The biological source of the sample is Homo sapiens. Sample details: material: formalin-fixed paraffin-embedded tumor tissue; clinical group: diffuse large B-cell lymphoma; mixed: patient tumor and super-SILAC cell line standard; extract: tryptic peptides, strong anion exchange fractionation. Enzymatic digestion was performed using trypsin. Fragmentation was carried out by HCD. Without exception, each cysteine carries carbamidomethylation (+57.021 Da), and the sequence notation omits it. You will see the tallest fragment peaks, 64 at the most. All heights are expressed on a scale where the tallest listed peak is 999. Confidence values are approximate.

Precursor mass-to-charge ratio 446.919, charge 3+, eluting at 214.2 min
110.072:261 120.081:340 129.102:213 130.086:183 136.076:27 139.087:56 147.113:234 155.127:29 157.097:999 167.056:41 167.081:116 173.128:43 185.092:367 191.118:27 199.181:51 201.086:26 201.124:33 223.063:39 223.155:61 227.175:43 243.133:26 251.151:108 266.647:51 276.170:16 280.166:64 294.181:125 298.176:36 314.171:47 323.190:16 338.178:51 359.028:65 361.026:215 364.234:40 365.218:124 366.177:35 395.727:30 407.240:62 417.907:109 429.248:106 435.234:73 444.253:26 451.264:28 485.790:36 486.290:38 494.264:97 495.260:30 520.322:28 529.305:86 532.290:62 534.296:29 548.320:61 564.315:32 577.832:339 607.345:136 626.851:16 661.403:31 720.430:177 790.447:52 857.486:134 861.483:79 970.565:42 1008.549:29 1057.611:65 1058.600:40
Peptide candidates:
1. SPPSLHLLEAFK [firm, 99%]
Mods: none; Species: Homo sapiens
Fragment annotation: {"y1": 147.113, "y2": 294.181, "y3": 365.218, "y4": 494.264, "y5": 607.345, "y6": 720.430, "y7": 857.486, "y7²⁺": 429.248, "y8": 970.565, "y8²⁺": 485.790, "y9": 1057.611, "y9²⁺": 529.305, "y10²⁺": 577.832, "y11³⁺": 417.907, "b2": 185.092, "y1-H2O": 129.102, "y1-NH3": 130.086, "y2-H2O": 276.170, "b2-H2O": 167.081, "a2": 157.097, "SL-CO internal": 173.128, "LL-CO internal": 199.181, "EA internal": 201.086, "SL internal": 201.124, "LH-CO internal": 223.155, "LL internal": 227.175, "LE internal": 243.133, "LH internal": 251.151, "PSL-H2O internal": 280.166, "PSL internal": 298.176, "LEA internal": 314.171, "LHL internal": 364.234, "PSLH internal": 435.234, "SLHL internal": 451.264, "PPSLH internal": 532.290, "PSLHL internal": 548.320, "PSLHLL internal": 661.403, "Imm-H": 110.072, "Imm-F": 120.081, "y8²⁺ M+1": 486.290}